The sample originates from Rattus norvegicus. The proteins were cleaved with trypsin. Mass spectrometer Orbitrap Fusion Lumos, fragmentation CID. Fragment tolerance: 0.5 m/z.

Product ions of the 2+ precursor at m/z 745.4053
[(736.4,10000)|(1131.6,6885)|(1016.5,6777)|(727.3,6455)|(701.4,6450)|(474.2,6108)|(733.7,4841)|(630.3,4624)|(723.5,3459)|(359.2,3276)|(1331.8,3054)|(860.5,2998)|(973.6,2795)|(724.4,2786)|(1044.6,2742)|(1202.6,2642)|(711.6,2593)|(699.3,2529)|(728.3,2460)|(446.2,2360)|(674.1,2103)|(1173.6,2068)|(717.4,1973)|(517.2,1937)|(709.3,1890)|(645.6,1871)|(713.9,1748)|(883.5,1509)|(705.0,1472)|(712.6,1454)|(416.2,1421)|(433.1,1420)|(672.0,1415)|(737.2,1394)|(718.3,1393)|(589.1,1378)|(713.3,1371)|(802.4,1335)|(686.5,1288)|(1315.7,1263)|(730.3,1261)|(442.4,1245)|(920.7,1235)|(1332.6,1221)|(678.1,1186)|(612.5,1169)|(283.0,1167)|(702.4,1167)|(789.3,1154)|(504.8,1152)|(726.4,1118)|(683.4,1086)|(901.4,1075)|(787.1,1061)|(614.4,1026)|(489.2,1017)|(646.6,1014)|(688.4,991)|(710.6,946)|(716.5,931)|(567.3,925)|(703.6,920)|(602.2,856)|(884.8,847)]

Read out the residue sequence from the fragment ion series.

Taking the precursor at m/z 745.4053 with its charge of 2+, we get a neutral mass of 1488.796 Da.

y series | from C-terminus | start H2O + H+ (19.018):
y? 359.2: +340.2 = an open gap
y? 474.2: +115.0 = D
y? 589.1: +114.9 = D
y? 688.4: +99.3 = V
y? 789.3: +100.9 = T
y? 860.5: +71.2 = A
y? 973.6: +113.1 = L/I
y? 1044.6: +71.0 = A
y? 1173.6: +129.0 = E
From the final y ion to the full peptide (MH+): 316.2 = S with the terminal +229.16

b series, read from the N-terminus, starting from a proton (1.007):
b2 446.2: +445.2 = maybe D + T, or E + S, after taking off the terminal +229.16; order not shown
b3 517.2: +71.0 = A
b4 630.3: +113.1 = L/I
b5 701.4: +71.1 = A
b6 802.4: +101.0 = T
b7 901.4: +99.0 = V
b8 1016.5: +115.1 = D
b9 1131.6: +115.1 = D
b10 1202.6: +71.0 = A
b11 1315.7: +113.1 = L/I
From the last b ion to the whole peptide (MH+, less water): 156.1 = R

Record: peptide (tmt)-SEAIATVDDAIR, matched; mass 1488.799 Da, calculated. Caveat: nothing in these steps tells L from I.

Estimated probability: 0.99
Matched peaks:
* 736.4 = prec-H2O++
* 1131.6 = b9
* 1016.5 = b8
* 701.4 = b5
* 474.2 = y4
* 630.3 = b4
* 359.2 = y3
* 860.5 = y8
* 973.6 = y9
* 1044.6 = y10
* 1202.6 = b10
* 446.2 = b2
* 1173.6 = y11
* 517.2 = b3
* 883.5 = b7-H2O
* 589.1 = y5
* 802.4 = b6
* 1315.7 = b11
* 702.4 = b5 13C
* 789.3 = y7
* 683.4 = b5-H2O
* 901.4 = b7
* 688.4 = y6